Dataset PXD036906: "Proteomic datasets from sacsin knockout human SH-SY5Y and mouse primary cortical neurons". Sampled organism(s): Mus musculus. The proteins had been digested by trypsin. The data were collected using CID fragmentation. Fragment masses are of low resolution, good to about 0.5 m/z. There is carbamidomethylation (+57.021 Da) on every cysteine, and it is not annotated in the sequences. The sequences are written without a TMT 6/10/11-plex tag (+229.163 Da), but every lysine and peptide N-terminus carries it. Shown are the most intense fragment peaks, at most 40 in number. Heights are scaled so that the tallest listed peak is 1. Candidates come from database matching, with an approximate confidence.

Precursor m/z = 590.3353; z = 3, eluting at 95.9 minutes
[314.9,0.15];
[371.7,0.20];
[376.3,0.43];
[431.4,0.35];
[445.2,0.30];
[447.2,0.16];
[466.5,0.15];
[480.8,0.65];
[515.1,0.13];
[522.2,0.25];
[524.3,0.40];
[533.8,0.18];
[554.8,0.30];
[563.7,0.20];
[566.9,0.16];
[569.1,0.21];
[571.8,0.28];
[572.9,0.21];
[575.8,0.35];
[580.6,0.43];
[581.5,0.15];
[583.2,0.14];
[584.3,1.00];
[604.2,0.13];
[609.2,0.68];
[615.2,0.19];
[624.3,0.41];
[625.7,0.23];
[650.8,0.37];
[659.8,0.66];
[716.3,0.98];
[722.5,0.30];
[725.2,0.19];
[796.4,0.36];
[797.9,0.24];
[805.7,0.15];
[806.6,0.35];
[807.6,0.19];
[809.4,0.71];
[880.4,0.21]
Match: RLENFASLSALYR
Match confidence: 0.99
Runners-up: nothing close
Modified residues: only the fixed ones | Precursor mass error: +0.3 ppm | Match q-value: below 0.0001 | Source protein: Acyl-coenzyme A diphosphatase NUDT19 (Nudt19, P11930) | Protein positions: 245-257 | Order not shown by the fragments: R1-E3
Peaks accounted for: y4 (522.2) | y5 +S (609.2) | y6 +L (722.5) | y7 +S (809.4) | y8 +A (880.4) | b3++ +RLE (314.9) | b4++ +N (371.7) | b5++ +F (445.2) | b6++ +A (480.8) | b7++ +S (524.3) | b8++ +L (580.6) | b9++ +S (624.3) | b10++ +A (659.8) | b11++ +L (716.3) | b12++ +Y (797.9) | b9-H2O++ (615.2) | precursor-H2O+++ (584.3)